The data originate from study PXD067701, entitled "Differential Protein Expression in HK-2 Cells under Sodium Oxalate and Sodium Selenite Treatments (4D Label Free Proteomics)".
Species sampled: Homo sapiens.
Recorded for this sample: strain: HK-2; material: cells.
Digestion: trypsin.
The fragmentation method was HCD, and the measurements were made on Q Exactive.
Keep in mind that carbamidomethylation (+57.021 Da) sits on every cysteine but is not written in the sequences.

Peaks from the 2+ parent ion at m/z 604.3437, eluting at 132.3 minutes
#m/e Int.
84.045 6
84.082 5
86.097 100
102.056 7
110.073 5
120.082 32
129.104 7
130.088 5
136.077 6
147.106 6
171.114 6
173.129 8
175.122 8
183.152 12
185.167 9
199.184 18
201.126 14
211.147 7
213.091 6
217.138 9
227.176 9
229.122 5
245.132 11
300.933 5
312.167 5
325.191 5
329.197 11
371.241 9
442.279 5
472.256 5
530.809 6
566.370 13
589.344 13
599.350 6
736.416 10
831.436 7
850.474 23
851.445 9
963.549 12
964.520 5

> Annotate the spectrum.
y1 at 175.12, y3 at 329.20, y4 at 442.28, y5 at 589.34, y6 at 736.42, y7 at 850.47, y8 at 963.55, y9++ at 530.81, b2 at 245.13, b4 at 472.26, y3-NH3 at 312.17, a2 at 217.14, internal PL-CO at 183.15, internal PL at 211.15, internal PLN at 325.19, imm. L/I at 86.10, imm. F at 120.08

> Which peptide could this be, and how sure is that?
FPLNFFLPGR (prob. 99%)

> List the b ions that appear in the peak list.
b2 and b4.

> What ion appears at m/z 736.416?
That's y6 at m/z 736.416, in other words the last 6 residues (FFLPGR), charge 1+.